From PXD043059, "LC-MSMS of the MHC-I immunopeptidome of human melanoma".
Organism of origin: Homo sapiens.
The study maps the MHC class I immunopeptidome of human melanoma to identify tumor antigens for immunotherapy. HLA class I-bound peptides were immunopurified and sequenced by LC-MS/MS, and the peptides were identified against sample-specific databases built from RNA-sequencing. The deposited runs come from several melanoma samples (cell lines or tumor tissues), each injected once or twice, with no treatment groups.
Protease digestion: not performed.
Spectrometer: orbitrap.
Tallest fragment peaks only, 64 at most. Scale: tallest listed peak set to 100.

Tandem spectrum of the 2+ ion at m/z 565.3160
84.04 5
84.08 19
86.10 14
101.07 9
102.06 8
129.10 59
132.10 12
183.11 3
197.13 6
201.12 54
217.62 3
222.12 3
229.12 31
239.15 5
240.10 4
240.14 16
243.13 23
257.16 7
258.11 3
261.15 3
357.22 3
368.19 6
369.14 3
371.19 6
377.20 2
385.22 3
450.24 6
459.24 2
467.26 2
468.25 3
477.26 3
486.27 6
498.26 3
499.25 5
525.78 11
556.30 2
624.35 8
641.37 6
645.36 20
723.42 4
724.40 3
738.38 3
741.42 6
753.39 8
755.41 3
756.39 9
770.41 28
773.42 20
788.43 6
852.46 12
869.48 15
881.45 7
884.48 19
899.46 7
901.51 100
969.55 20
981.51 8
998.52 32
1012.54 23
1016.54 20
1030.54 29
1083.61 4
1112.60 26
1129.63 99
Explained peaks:
* 132.10 = y1 +I
* 261.15 = y2 +E
* 645.36 = y5 +KQQ
* 773.42 = y6 +Q
* 901.51 = y7 +K
* 1030.54 = y8 +E
* 229.12 = b2 +VE
* 357.22 = b3 +K
* 741.42 = b6 +QKQ
* 869.48 = b7 +Q
* 998.52 = b8 +E
* 243.13 = y2-18
* 371.19 = y3-18
* 499.25 = y4-18
* 755.41 = y6-18
* 756.39 = y6-17
* 884.48 = y7-17
* 1012.54 = y8-18
* 467.26 = b4-18
* 468.25 = b4-17
* 723.42 = b6-18
* 724.40 = b6-17
* 852.46 = b7-17
* 981.51 = b8-17
* 201.12 = a2
* 556.30 = precursor-18(2+)
* 240.10 = internal QE-18
* 257.16 = internal KQ
* 258.11 = internal QE
* 84.04 = imm E-18
* 84.08 = imm K-17
* 86.10 = imm L/I
* 101.07 = imm Q
* 102.06 = imm E
Interpretation: VEKQKQQEI
Chance of being right: 99%
PTMs: none
Theoretical neutral mass: 1128.6139 Da
Precursor error: +3.1 ppm
Share of listed intensity explained: 57%
Backbone bonds with an ion: 7 of 8
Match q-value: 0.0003
Source protein: Arginine/serine-rich coiled-coil protein 2 (RSRC2, Q7L4I2)
Location: 258-266
Taxon: Homo sapiens